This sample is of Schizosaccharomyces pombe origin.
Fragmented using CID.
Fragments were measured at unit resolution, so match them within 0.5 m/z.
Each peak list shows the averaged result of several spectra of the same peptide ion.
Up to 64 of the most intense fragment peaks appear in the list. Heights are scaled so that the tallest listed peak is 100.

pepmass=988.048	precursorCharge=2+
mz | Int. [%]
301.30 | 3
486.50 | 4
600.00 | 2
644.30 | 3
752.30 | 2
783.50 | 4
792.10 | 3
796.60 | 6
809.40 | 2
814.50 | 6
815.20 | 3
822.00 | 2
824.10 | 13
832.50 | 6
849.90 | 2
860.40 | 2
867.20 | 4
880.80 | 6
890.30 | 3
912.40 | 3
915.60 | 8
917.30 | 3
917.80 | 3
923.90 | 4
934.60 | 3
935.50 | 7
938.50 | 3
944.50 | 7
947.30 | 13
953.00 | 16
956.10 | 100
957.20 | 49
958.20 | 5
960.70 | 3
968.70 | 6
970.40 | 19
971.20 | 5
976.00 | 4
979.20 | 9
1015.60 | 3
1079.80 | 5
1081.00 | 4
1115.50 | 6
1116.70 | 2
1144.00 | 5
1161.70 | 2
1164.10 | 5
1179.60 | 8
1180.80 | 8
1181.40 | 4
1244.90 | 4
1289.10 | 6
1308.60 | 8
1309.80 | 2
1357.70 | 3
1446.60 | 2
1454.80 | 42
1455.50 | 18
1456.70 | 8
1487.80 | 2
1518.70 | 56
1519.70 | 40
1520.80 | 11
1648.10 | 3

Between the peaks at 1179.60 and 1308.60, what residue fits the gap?
The observed gap, 129.00, agrees with the residue mass of glutamate (E), 129.04.

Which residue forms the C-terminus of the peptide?
Arginine (R).

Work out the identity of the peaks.
  644.30 y6
  832.50 y8 +ST
  1179.60 y11 +TVM(ox)
  1308.60 y12 +E
  1518.70 y14 +PI
  824.10 y15(2+) +K
  953.00 y18(2+) +SGL
  814.50 y8-H2O
  1161.70 y11-H2O
  1115.50 a11
  979.20 parent-H2O(2+)
  1519.70 y14 M+1

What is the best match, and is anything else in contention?
ASGLKPIETVM(ox)STSAVLVR (near certain, 99%)

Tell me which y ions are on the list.
y6, y8, y11, y12, y14, y15 and y18.

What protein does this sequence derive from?
ATP phosphoribosyltransferase (his1, P40373), residues 192 to 210.

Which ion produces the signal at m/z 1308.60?
For m/z 1308.60, the assignment is y12: the last 12 residues (ETVMSTSAVLVR), charge 1+.